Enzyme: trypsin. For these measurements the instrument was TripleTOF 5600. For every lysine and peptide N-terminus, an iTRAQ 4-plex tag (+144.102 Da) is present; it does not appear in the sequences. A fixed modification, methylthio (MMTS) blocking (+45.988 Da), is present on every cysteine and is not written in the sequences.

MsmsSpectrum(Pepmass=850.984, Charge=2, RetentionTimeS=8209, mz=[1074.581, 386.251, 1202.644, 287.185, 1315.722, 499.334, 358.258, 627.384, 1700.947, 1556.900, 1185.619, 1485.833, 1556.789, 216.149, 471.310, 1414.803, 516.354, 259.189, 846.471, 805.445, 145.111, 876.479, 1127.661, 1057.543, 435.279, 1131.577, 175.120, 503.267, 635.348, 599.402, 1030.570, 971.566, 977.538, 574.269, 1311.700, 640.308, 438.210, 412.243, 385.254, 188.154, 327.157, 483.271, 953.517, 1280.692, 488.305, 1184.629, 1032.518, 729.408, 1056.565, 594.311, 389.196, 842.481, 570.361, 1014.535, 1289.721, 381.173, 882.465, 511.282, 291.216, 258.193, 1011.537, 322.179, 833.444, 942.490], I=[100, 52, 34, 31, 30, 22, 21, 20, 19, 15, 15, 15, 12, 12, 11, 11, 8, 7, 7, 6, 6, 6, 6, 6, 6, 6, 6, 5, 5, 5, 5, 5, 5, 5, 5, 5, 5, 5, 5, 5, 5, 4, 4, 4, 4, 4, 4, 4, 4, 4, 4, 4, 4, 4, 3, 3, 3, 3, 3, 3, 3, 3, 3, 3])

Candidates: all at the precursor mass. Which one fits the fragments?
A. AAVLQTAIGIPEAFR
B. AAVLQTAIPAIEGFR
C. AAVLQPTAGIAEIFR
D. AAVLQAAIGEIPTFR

AAVLQPTAGIAEIFR, listed as C. b and y ions that find a matching peak: 11 for A, 11 for B, 16 for C and 11 for D.

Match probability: 99%
Peak labels: 175.120 y1, 188.154 a1, 216.149 b1, 259.189 a2, 287.185 b2, 358.258 a3, 386.251 b3, 435.279 y3, 499.334 b4, 511.282 internal PTAGIA, 627.384 b5, 635.348 y5, 805.445 y7, 842.481 precursor-NH3 2+, 876.479 y8, 977.538 y9, 1056.565 y10-H2O, 1074.581 y10, 1184.629 y11-H2O, 1185.619 y11-NH3, 1202.644 y11, 1315.722 y12, 1414.803 y13, 1485.833 y14